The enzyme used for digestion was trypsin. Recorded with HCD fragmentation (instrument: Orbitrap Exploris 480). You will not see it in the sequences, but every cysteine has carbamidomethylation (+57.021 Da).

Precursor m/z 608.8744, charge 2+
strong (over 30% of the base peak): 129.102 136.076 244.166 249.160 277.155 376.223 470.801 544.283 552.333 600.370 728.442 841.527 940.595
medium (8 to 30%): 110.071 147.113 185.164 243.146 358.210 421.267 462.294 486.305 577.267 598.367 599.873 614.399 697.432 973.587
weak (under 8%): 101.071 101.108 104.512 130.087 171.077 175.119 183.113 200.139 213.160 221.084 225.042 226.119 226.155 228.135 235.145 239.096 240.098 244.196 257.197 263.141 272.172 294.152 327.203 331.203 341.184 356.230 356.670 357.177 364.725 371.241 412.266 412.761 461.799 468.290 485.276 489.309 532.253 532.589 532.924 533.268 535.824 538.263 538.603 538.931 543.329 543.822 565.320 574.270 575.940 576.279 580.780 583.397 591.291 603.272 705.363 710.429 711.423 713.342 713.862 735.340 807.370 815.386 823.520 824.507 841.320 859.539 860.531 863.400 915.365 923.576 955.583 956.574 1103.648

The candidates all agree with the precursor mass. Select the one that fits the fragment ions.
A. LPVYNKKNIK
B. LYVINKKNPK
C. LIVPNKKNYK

(B)
Looking at matched b and y ions, we get 5 for A, 19 for B and 4 for C.

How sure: confident
Peak identities:
| m/z | ion |
|---|---|
| 101.11 | imm. K |
| 129.10 | y1-H2O |
| 130.09 | y1-NH3 |
| 136.08 | imm. Y |
| 147.11 | y1 |
| 185.16 | int. VI-CO |
| 200.14 | int. IN-CO |
| 213.16 | int. VI |
| 226.16 | y2-H2O |
| 228.14 | int. IN |
| 235.15 | int. YV-CO |
| 243.15 | int. NK |
| 244.17 | y2 |
| 249.16 | a2 |
| 257.20 | int. KK |
| 263.14 | int. YV |
| 277.16 | b2 |
| 327.20 | int. VIN |
| 341.18 | y3-NH3 |
| 356.23 | int. INK |
| 358.21 | y3 |
| 364.73 | y6 2+ |
| 371.24 | int. NKK |
| 376.22 | b3 |
| 421.27 | y7 2+ |
| 468.29 | y4-H2O |
| 470.80 | y8 2+ |
| 486.31 | y4 |
| 489.31 | b4 |
| 535.82 | b9 2+ |
| 543.82 | y9-NH3 2+ |
| 552.33 | y9 2+ |
| 599.87 | precursor-H2O 2+ |
| 600.37 | precursor-H2O 2+ isotope |
| 614.40 | y5 |
| 728.44 | y6 |
| 824.51 | y7-NH3 |
| 841.53 | y7 |
| 859.54 | b7 |
| 923.58 | y8-NH3 |
| 940.60 | y8 |
| 973.59 | b8 |
| 1103.65 | y9 |